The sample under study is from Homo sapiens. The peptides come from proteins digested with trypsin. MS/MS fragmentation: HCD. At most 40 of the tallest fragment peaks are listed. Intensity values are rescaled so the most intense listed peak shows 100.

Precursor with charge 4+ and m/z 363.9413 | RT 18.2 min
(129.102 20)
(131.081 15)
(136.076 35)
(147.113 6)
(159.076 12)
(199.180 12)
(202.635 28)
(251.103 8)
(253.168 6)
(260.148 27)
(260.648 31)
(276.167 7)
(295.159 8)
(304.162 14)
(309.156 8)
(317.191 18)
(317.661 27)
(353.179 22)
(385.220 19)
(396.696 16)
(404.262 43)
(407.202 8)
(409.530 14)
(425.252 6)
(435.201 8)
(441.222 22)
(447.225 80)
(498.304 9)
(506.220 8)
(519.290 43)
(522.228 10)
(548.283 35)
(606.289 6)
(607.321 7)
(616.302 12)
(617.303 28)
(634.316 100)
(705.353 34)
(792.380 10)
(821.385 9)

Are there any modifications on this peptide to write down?
None.

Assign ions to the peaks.
y1 +K 147.113, y3 +TR 404.262, y3^2 202.635, y4 +D 519.290, y4^2 260.148, y5 +D 634.316, y5^2 317.661, y6 +A 705.353, y6^2 353.179, y7 +S 792.380, y7^2 396.696, y10^3 +RDY 409.530, y11^3 +L 447.225, b4 498.304, y1-H2O 129.102, y5-H2O 616.302, a2 199.180, internal SA-CO 131.081, internal SA 159.076, internal YS 251.103, internal LRD 385.220, internal RDY 435.201, internal RDYS 522.228, internal LRDY 548.283, Y immonium 136.076

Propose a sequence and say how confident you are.
1. LLRDYSADDTRK, near certain